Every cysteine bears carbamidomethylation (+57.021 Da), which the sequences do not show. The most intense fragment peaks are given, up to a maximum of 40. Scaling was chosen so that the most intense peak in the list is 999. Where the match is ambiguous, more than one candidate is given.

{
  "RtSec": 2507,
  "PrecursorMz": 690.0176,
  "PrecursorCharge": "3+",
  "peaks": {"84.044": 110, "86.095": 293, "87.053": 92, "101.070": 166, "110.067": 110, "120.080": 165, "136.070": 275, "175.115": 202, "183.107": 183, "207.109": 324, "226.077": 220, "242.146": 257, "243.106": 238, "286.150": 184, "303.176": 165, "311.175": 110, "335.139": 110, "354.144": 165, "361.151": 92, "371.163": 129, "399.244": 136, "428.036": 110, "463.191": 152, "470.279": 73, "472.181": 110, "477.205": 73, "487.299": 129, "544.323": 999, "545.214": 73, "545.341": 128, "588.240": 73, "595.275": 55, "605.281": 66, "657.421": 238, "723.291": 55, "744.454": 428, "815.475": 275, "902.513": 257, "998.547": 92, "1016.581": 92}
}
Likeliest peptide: SFQNQYGNINSASIGAIQR, probability 0.99
Theoretical neutral mass: 2067.0134 Da
Precursor mass error: +8.5 ppm
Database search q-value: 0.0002
Neutral mass: 2067.031 Da
Stretches of unproven order: S1-N4, Y6-I9, A16-I17
Matched peaks: {"544.323": "y5+", "744.454": "y7+", "207.109": "a2+", "86.095": "Imm-L/I", "815.475": "y8+", "242.146": "internal IQ", "902.513": "y9+", "243.106": "internal QN", "657.421": "y6+", "175.115": "y1+", "286.150": "y2-NH3+", "101.070": "Imm-Q", "120.080": "Imm-F", "303.176": "y2+", "463.191": "internal NQYG", "399.244": "y3-NH3+", "371.163": "internal QNQ", "487.299": "y4+", "84.044": "Imm-Q-NH3", "335.139": "internal YGN", "87.053": "Imm-N", "998.547": "y10-H2O+", "1016.581": "y10+", "470.279": "y4-NH3+", "477.205": "b4+", "588.240": "b5-NH3+", "605.281": "b5+"}

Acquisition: For digestion, trypsin was used.